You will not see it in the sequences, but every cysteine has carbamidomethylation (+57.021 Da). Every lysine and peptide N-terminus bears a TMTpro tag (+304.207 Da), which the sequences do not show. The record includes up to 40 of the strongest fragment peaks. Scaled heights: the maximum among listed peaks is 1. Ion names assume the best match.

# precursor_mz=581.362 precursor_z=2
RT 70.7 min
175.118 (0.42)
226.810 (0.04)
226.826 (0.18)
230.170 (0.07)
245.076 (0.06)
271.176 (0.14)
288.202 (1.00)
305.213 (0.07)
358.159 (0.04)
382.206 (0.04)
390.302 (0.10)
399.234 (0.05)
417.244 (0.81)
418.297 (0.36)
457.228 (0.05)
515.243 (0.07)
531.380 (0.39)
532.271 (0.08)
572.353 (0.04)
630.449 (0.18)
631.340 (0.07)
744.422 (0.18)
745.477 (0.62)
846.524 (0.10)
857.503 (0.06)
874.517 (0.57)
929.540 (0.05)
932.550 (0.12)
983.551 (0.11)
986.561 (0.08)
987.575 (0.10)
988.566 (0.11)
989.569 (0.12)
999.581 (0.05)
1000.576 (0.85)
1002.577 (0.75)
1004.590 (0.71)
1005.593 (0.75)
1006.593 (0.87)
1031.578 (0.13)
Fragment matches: 175.118 y1 | 245.076 DE internal | 271.176 y2-NH3 | 288.202 y2 | 305.213 whole tag | 358.159 DEI internal | 390.302 a1 | 399.234 y3-H2O | 417.244 y3 | 418.297 b1 | 457.228 LVDE internal | 515.243 y4-NH3 | 531.380 b2 | 532.271 y4 | 572.353 parent-H2O 2+ | 630.449 b3 | 631.340 y5 | 744.422 y6 | 745.477 b4 | 846.524 a5 | 874.517 b5
Peptide: LLVDEIR (confidence 99%)
PTMs: only the fixed ones
Formula: C46[13C]7H93N11[15N]2O15
Monoisotopic mass: 1160.7090 Da
Protein match: SohB protein, peptidase U7 family (sohB, Q6ML34)
Species: Bdellovibrio bacteriovorus

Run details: The sample was prepared from Bdellovibrio bacteriovorus HD100. The sample: strain: HD100 and K-12 MG1655; material: cell pellet; genotype: wild type; medium: Ca/HEPES buffer. The proteins had been digested by trypsin. Instrument of acquisition: Orbitrap Fusion Lumos.